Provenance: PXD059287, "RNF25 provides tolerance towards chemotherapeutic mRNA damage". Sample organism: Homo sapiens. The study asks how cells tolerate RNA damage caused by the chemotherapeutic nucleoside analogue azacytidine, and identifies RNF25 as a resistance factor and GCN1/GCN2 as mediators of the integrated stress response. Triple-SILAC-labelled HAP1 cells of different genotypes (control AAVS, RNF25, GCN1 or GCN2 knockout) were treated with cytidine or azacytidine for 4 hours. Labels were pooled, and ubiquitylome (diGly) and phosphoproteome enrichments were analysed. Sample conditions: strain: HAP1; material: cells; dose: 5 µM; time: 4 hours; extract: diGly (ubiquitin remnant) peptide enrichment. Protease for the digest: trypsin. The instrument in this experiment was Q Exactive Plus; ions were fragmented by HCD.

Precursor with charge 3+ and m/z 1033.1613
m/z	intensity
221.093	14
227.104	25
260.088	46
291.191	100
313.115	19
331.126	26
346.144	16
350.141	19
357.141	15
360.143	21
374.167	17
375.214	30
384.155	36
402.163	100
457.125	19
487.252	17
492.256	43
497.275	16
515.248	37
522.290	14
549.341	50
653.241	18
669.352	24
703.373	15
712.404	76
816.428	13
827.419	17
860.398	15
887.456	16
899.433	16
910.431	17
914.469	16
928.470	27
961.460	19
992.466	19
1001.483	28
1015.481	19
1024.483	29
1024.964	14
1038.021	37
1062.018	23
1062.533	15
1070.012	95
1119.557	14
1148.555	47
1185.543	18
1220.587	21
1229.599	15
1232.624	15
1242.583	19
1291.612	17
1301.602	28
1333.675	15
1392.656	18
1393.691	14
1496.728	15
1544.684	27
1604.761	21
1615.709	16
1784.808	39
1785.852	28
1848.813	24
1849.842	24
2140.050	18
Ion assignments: {"549.341": "y5+", "712.404": "y6+ +Y", "827.419": "y7+ +D", "914.469": "y8+ +S", "1148.555": "y10+ +SF", "1848.813": "y15+", "1070.012": "y18++ +PGK[+8.0142]", "1119.557": "y19++ +V", "1242.583": "y21++ +DM", "260.088": "b3+ +SGD", "331.126": "b4+ +A", "402.163": "b5+ +A", "515.248": "b6+ +I", "860.398": "b9+ +VDM", "1496.728": "y27-H2O++", "313.115": "b4-H2O+", "384.155": "b5-H2O+", "1232.624": "b13-NH3+", "374.167": "a5+", "487.252": "a6+", "291.191": "int(PGK[+8.0142])", "346.144": "int(VDM)"}
Best hit: SGDAAIVDMVPGK[+8.0142]PM[+15.9949]C[+125.0477]VESFSDYPPLGR[+10.0083] (85%)